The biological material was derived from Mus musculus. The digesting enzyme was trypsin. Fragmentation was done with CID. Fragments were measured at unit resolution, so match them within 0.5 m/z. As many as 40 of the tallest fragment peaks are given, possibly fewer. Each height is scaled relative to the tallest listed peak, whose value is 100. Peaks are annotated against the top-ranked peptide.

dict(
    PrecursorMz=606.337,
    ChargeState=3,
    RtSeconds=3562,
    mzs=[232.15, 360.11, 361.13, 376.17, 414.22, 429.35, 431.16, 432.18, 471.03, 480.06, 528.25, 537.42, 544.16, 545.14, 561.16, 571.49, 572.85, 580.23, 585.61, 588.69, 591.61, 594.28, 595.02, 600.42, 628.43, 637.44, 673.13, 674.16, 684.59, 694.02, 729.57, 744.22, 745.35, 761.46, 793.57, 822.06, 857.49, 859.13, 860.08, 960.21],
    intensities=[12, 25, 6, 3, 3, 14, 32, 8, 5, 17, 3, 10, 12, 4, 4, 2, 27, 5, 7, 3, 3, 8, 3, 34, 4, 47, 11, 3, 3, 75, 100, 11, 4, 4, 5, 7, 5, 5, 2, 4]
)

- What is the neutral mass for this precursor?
  1815.989 Da, calculated as (m/z − 1.00728) × 3.

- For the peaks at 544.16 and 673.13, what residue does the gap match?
  Between the peaks lies a gap of 128.97, matching glutamate (E), for which the residue mass is 129.04.

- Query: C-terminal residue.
  R = arginine.

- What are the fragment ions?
  y2 (232.15) | y3 (360.11) | y4 (431.16) | y5 (544.16) | y6 (673.13) | y8 (859.13) | y9 (960.21) | b2 (414.22) | b6 (857.49) | b6++ (429.35) | b7++ (480.06) | b9++ (572.85) | b10++ (637.44) | b11++ (694.02) | b12++ (729.57) | b13++ (793.57) | b14++ (822.06) | y10++ or b8++ (537.42) | y7 or b5 (744.22) | prec-H2O+++ (600.42) | y3 isotope (361.13) | y4 isotope (432.18) | y5 isotope (545.14) | y6 isotope (674.16) | y8 isotope (860.08)

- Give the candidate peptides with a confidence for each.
  [TMT6plex]-ALTTQLTDAELAQGR
P(correct): 99%
Other contenders: -

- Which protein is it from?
  NAD-dependent malic enzyme, mitochondrial (Me2, Q99KE1), residues 497 to 511.

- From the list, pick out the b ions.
  b2, b6, b7, b9, b10, b11, b12, b13 and b14.

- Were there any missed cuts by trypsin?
  No site was missed.

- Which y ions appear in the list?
  y2, y3, y4, y5, y6, y8 and y9.